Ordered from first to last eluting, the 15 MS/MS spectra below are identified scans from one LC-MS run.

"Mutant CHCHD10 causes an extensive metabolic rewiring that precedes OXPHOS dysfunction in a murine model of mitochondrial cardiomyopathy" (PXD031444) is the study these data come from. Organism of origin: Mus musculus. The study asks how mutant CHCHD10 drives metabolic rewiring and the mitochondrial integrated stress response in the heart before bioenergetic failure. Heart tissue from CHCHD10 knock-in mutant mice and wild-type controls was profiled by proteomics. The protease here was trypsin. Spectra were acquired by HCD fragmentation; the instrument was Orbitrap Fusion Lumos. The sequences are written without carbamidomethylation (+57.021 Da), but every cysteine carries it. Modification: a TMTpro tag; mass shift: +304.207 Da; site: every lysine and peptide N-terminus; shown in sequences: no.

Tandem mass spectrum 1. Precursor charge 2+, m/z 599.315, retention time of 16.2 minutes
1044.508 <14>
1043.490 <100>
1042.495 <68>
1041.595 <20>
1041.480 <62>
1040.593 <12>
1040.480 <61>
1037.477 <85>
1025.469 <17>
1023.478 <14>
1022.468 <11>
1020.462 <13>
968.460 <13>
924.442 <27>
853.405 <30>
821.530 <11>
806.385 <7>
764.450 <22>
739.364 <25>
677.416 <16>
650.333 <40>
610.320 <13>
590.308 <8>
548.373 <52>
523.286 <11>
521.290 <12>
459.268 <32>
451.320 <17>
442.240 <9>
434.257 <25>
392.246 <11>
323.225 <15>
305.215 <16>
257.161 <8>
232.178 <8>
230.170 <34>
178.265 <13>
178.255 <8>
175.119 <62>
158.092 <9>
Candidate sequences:
- SMSENAVR (prob. 0.99)
Formula: C42[13C]7H85N13[15N]2O17S | Calculated monoisotopic mass: 1196.6144 Da | Matched intensity: 26% | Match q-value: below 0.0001
Marked peaks: {"175.119": "y1", "459.268": "y4", "806.385": "y7", "392.246": "b1", "523.286": "b2", "610.320": "b3", "739.364": "b4", "853.405": "b5", "924.442": "b6", "158.092": "y1-NH3", "257.161": "y2-NH3", "442.240": "y4-NH3", "590.308": "prec-H2O(2+)", "305.215": "cleaved tag"}

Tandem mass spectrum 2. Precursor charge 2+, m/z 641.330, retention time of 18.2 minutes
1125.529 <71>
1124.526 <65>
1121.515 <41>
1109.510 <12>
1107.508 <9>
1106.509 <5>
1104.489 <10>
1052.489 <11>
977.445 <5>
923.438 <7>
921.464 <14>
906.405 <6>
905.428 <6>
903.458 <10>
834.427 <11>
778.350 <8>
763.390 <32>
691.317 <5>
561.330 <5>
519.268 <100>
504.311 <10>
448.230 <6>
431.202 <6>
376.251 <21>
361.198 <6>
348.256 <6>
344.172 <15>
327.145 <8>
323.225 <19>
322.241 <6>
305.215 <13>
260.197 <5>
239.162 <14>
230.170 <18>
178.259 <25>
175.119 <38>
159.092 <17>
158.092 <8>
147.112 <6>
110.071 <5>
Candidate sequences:
- AQSGDASWR (prob. 0.99)
Formula: C48[13C]7H85N15[15N]2O18 | Calculated monoisotopic mass: 1280.6434 Da | Matched intensity: 47% | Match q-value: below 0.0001
Marked peaks: {"175.119": "y1", "361.198": "y2", "448.230": "y3", "519.268": "y4", "691.317": "y6", "778.350": "y7", "906.405": "y8", "376.251": "b1", "504.311": "b2", "763.390": "b5", "834.427": "b6", "921.464": "b7", "158.092": "y1-NH3", "344.172": "y2-NH3", "431.202": "y3-NH3", "348.256": "a1", "159.092": "immonium W", "305.215": "cleaved tag"}

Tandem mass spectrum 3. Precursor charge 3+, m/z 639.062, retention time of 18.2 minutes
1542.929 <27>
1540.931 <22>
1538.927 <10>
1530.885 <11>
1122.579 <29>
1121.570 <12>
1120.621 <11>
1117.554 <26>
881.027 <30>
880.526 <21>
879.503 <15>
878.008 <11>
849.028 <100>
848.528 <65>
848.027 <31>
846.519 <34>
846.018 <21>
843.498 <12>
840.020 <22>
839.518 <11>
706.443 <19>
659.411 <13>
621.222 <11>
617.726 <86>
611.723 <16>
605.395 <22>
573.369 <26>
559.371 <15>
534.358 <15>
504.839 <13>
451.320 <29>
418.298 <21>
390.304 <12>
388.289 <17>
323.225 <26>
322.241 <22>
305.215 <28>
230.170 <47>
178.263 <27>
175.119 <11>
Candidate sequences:
- IKGTHTAM(ox)K (prob. 0.90)
Formula: C66[13C]21H150N16[15N]6O22S | Calculated monoisotopic mass: 1914.1542 Da | Matched intensity: 30% | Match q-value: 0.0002
Marked peaks: {"451.320": "y1", "418.298": "b1", "504.839": "b4(2+)", "573.369": "b5(2+)", "659.411": "b7(2+)", "534.358": "y2-CH4SO", "605.395": "y3-CH4SO", "706.443": "y4-CH4SO", "843.498": "y5-CH4SO", "390.304": "a1", "617.726": "prec-CH4SO(3+)", "305.215": "cleaved tag"}

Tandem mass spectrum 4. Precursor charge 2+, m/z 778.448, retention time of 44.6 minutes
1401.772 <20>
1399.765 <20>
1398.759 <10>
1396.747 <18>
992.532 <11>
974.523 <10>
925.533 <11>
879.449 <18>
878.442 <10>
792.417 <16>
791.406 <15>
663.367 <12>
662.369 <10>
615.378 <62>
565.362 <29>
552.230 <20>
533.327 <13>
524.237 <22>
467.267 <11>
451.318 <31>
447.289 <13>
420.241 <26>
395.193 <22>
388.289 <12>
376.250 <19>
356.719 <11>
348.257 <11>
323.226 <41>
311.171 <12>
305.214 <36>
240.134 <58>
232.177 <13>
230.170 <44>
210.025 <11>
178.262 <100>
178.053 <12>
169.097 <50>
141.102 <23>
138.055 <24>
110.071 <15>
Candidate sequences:
- DLEESINK (prob. 0.90)
Formula: C55[13C]14H116N12[15N]4O23 | Calculated monoisotopic mass: 1554.8750 Da | Matched intensity: 18% | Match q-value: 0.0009
Marked peaks: {"451.318": "y1", "565.362": "y2", "420.241": "b1", "533.327": "b2", "662.369": "b3", "791.406": "b4", "878.442": "b5", "305.214": "cleaved tag"}

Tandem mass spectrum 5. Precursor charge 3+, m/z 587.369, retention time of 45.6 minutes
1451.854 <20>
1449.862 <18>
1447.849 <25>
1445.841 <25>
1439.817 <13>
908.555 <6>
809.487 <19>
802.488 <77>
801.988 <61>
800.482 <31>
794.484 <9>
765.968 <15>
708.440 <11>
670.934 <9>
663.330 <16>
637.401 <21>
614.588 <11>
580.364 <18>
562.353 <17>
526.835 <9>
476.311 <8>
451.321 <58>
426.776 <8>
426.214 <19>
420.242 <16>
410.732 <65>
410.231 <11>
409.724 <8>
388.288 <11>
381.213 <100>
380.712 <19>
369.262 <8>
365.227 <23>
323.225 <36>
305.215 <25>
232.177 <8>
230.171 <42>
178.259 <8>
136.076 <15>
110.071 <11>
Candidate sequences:
- DKVTAWK (prob. 0.99)
Formula: C63[13C]21H137N13[15N]6O20 | Calculated monoisotopic mass: 1759.0814 Da | Matched intensity: 22% | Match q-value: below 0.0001
Marked peaks: {"451.321": "y1", "637.401": "y2", "708.440": "y3", "809.487": "y4", "908.555": "y5", "670.934": "y6(2+)", "420.242": "b1", "426.776": "b2(2+)", "476.311": "b3(2+)", "526.835": "b4(2+)", "562.353": "b5(2+)", "305.215": "cleaved tag"}

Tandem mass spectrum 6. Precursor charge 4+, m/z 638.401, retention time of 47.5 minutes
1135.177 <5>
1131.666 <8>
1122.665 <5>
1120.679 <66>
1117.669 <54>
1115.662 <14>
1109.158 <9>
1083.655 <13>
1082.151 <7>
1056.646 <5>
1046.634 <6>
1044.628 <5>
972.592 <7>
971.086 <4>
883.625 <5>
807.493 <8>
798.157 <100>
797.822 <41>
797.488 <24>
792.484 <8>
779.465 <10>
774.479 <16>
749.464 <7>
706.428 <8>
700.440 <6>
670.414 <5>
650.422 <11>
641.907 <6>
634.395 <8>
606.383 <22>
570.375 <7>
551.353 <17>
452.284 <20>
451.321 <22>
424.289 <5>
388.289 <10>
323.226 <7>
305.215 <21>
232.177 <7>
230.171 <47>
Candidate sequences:
- FVVEKAEQQKK (prob. 0.99)
Formula: C92[13C]28H200N20[15N]8O30 | Calculated monoisotopic mass: 2549.5687 Da | Matched intensity: 26% | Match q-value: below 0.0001
Marked peaks: {"451.321": "y1", "883.625": "y2", "570.375": "y4(2+)", "670.414": "y6(2+)", "634.395": "y8(3+)", "700.440": "y10(3+)", "452.284": "b1", "551.353": "b2", "650.422": "b3", "779.465": "b4", "606.383": "b5(2+)", "641.907": "b6(2+)", "706.428": "b7(2+)", "424.289": "a1", "305.215": "cleaved tag"}

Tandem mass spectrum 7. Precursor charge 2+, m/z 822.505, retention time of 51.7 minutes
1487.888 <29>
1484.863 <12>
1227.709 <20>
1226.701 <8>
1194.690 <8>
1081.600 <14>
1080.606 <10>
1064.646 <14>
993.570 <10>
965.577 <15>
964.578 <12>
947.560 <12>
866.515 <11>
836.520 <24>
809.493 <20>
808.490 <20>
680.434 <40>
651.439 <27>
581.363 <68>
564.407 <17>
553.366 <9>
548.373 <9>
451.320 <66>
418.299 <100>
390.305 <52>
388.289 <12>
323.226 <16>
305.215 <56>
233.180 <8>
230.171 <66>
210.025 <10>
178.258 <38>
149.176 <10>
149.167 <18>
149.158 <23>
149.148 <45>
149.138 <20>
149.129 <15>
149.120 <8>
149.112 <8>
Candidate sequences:
- IYVQGQSLK (prob. 0.99)
Formula: C63[13C]14H128N14[15N]4O20 | Calculated monoisotopic mass: 1642.9903 Da | Matched intensity: 58% | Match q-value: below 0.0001
Marked peaks: {"451.320": "y1", "564.407": "y2", "651.439": "y3", "836.520": "y5", "964.578": "y6", "1226.701": "y8", "418.299": "b1", "581.363": "b2", "680.434": "b3", "808.490": "b4", "993.570": "b6", "1080.606": "b7", "947.560": "y6-NH3", "390.305": "a1", "553.366": "a2", "965.577": "a6", "305.215": "cleaved tag", "809.493": "b4 iso1"}

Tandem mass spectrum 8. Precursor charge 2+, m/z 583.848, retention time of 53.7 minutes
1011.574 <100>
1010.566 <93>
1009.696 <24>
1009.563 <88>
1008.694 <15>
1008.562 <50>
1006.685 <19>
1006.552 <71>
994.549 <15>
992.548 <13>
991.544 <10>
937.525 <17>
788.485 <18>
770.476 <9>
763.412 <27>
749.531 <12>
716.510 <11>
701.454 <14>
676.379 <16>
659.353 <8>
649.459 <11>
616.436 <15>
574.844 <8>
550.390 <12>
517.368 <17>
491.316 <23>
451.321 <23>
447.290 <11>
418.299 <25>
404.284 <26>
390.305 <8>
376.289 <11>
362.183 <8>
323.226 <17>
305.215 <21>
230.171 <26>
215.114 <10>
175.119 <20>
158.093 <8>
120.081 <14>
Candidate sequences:
- VSPLSFGR (prob. 0.99)
Formula: C47[13C]7H88N12[15N]2O14 | Calculated monoisotopic mass: 1165.6780 Da | Matched intensity: 26% | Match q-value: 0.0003
Marked peaks: {"175.119": "y1", "676.379": "y6", "763.412": "y7", "404.284": "b1", "491.316": "b2", "701.454": "b4", "788.485": "b5", "158.093": "y1-NH3", "215.114": "y2-NH3", "362.183": "y3-NH3", "659.353": "y6-NH3", "770.476": "b5-H2O", "376.289": "a1", "574.844": "prec-H2O(2+)", "120.081": "immonium F", "305.215": "cleaved tag"}

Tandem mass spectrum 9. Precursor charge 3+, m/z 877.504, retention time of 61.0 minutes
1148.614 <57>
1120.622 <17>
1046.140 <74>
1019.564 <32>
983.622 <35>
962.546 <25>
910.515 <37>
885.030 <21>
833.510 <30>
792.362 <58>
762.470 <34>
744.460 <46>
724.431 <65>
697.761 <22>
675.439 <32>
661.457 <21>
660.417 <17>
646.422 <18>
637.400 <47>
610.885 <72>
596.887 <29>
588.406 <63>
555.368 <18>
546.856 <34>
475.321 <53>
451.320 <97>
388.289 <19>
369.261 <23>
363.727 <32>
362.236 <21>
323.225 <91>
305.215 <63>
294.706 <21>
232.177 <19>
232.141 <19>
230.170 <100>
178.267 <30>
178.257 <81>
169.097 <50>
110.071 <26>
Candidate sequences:
- KLQNQVNGTEWSWK (prob. 0.99)
Formula: C101[13C]21H191N25[15N]6O32 | Calculated monoisotopic mass: 2629.4798 Da | Matched intensity: 28% | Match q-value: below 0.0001
Marked peaks: {"451.320": "y1", "637.400": "y2", "724.431": "y3", "910.515": "y4", "369.261": "b1(2+)", "546.856": "b4(2+)", "610.885": "b5(2+)", "660.417": "b6(2+)", "305.215": "cleaved tag"}

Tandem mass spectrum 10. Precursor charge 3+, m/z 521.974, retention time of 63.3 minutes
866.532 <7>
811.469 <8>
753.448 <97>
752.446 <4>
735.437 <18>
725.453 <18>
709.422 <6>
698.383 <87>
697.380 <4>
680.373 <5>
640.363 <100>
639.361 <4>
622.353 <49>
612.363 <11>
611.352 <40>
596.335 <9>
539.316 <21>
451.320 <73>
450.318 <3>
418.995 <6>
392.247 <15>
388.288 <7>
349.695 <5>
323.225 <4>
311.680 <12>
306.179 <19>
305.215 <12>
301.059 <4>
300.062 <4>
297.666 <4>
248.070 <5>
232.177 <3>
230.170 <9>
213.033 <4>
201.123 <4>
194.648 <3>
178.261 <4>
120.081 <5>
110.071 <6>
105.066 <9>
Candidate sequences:
- SFTLISCK (prob. 0.99)
Formula: C58[13C]14H120N12[15N]4O19S | Calculated monoisotopic mass: 1562.8987 Da | Matched intensity: 85% | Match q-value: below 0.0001
Marked peaks: {"451.320": "y1", "611.352": "y2", "306.179": "y2(2+)", "698.383": "y3", "349.695": "y3(2+)", "811.469": "y4", "392.247": "b1", "539.316": "b2", "640.363": "b3", "753.448": "b4", "866.532": "b5", "297.666": "y2-NH3(2+)", "680.373": "y3-H2O", "622.353": "b3-H2O", "735.437": "b4-H2O", "612.363": "a3", "725.453": "a4", "201.123": "IS internal", "248.070": "SC internal", "120.081": "immonium F", "305.215": "cleaved tag"}

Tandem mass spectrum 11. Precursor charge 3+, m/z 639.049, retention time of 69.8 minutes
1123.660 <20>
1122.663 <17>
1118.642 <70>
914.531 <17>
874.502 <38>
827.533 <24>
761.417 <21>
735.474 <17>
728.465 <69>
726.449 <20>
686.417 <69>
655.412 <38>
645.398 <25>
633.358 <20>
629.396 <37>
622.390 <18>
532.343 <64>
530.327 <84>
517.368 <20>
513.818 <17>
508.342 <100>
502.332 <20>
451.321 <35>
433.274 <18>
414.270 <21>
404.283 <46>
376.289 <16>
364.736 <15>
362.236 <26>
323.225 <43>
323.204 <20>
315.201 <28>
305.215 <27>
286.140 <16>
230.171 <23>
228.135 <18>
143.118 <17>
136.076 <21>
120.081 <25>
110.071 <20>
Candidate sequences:
- QVPVVQAYAFGK (prob. 0.99)
Formula: C78[13C]14H145N17[15N]4O22 | Calculated monoisotopic mass: 1914.1224 Da | Matched intensity: 38% | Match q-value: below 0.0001
Marked peaks: {"451.321": "y1", "508.342": "y2", "655.412": "y3", "726.449": "y4", "433.274": "b1", "532.343": "b2", "629.396": "b3", "728.465": "b4", "827.533": "b5", "120.081": "immonium F", "136.076": "immonium Y", "305.215": "cleaved tag"}

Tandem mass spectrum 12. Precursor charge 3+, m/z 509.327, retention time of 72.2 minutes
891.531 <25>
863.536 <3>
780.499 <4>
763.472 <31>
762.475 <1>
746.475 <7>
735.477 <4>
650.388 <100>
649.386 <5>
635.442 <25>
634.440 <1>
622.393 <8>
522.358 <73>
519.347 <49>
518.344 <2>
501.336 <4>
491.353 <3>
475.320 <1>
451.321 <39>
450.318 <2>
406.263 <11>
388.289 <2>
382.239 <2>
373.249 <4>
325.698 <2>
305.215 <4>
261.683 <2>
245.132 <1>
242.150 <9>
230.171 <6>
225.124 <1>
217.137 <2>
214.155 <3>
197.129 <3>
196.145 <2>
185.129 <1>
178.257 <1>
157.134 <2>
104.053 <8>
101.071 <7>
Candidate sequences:
- TLMLQIAK (prob. 0.99)
Formula: C57[13C]14H126N12[15N]4O17S | Calculated monoisotopic mass: 1524.9559 Da | Matched intensity: 91% | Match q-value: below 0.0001
Marked peaks: {"451.321": "y1", "522.358": "y2", "261.683": "y2(2+)", "635.442": "y3", "406.263": "b1", "519.347": "b2", "650.388": "b3", "763.472": "b4", "891.531": "b5", "746.475": "y4-NH3", "501.336": "b2-H2O", "491.353": "a2", "622.393": "a3", "735.477": "a4", "863.536": "a5", "157.134": "IA-CO internal", "185.129": "IA internal", "214.155": "LQ-CO internal", "217.137": "LM-CO internal", "242.150": "LQ internal", "245.132": "LM internal", "101.071": "immonium Q", "104.053": "immonium M", "305.215": "cleaved tag"}

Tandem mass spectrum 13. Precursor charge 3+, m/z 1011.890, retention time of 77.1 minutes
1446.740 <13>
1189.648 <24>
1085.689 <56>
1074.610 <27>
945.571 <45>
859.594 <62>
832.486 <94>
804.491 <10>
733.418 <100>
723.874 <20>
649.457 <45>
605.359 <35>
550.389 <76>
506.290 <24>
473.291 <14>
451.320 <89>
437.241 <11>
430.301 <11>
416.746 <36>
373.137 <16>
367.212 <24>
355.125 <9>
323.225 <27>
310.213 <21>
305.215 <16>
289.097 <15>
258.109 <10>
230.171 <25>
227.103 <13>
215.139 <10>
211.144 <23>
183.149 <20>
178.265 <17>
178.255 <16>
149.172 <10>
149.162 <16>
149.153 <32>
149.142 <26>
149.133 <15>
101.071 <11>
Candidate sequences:
- GGSVQVLEDQELTCQPEPLVVK (prob. 0.99)
Formula: C120[13C]14H223N29[15N]4O43S | Calculated monoisotopic mass: 3032.6349 Da | Matched intensity: 76% | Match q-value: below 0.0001
Marked peaks: {"451.320": "y1", "550.389": "y2", "649.457": "y3", "859.594": "y5", "430.301": "y5(2+)", "1085.689": "y7", "506.290": "b3", "605.359": "b4", "733.418": "b5", "832.486": "b6", "945.571": "b7", "1074.610": "b8", "1189.648": "b9", "1446.740": "b11", "804.491": "a6", "183.149": "PL-CO internal", "211.144": "PL internal", "215.139": "LT internal", "227.103": "PE internal", "258.109": "QE internal", "289.097": "CQ internal", "310.213": "PLV internal", "355.125": "EDQ-H2O internal", "373.137": "EDQ internal", "437.241": "PEPL internal", "101.071": "immonium Q", "305.215": "cleaved tag"}

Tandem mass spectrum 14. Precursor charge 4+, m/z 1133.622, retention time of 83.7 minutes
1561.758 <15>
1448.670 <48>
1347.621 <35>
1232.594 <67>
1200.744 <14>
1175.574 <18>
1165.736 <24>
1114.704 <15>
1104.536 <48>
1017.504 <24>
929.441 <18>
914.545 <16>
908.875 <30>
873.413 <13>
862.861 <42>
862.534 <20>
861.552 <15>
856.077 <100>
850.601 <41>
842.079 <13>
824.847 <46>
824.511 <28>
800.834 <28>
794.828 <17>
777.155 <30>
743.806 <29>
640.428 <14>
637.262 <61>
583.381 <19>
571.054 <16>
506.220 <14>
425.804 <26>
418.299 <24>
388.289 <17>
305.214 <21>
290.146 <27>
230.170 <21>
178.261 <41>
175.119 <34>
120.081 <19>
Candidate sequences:
- LKPAFIKPYGTVTAANSSFLTDGASAM(ox)LIMSEDR (prob. 0.85)
- none of these (prob. 0.15)
Formula: C184[13C]21H331N43[15N]6O60S2 | Calculated monoisotopic mass: 4530.4324 Da | Matched intensity: 78% | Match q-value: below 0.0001
Marked peaks: {"175.119": "y1", "290.146": "y2", "506.220": "y4", "637.262": "y5", "418.299": "b1", "850.601": "b2", "425.804": "b2(2+)", "583.381": "b5(2+)", "856.077": "b7(2+)", "571.054": "b7(3+)", "1114.704": "b12(2+)", "777.155": "b13(3+)", "1200.744": "b14(2+)", "800.834": "b14(3+)", "824.511": "b15(3+)", "862.534": "b16(3+)", "1017.504": "y9-CH4SO", "1104.536": "y10-CH4SO", "1175.574": "y11-CH4SO", "1232.594": "y12-CH4SO", "1347.621": "y13-CH4SO", "1448.670": "y14-CH4SO", "1561.758": "y15-CH4SO", "861.552": "PAFIK internal", "120.081": "immonium F", "305.214": "cleaved tag", "824.847": "b15(3+) iso1", "862.861": "b16(3+) iso1"}

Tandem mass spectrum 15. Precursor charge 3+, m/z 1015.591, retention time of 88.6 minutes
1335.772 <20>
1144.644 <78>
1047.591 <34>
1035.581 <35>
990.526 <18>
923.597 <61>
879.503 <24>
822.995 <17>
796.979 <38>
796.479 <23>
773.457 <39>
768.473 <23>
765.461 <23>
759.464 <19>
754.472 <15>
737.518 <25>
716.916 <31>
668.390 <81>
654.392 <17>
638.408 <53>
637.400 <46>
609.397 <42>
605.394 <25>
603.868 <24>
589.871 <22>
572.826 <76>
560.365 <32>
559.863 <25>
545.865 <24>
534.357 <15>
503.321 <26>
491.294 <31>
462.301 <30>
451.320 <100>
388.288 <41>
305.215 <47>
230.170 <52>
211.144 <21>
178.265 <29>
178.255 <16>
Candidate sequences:
- KGPNIVGPYGILQPFADAM(ox)K (prob. 0.90)
Formula: C122[13C]21H229N27[15N]6O36S | Calculated monoisotopic mass: 3043.7350 Da | Matched intensity: 31% | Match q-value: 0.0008
Marked peaks: {"451.320": "y1", "737.518": "b1", "503.321": "b4(2+)", "559.863": "b5(2+)", "609.397": "b6(2+)", "796.479": "b10(2+)", "534.357": "y2-CH4SO", "605.394": "y3-CH4SO", "1035.581": "y7-CH4SO", "305.215": "cleaved tag", "560.365": "b5(2+) iso1", "796.979": "b10(2+) iso1"}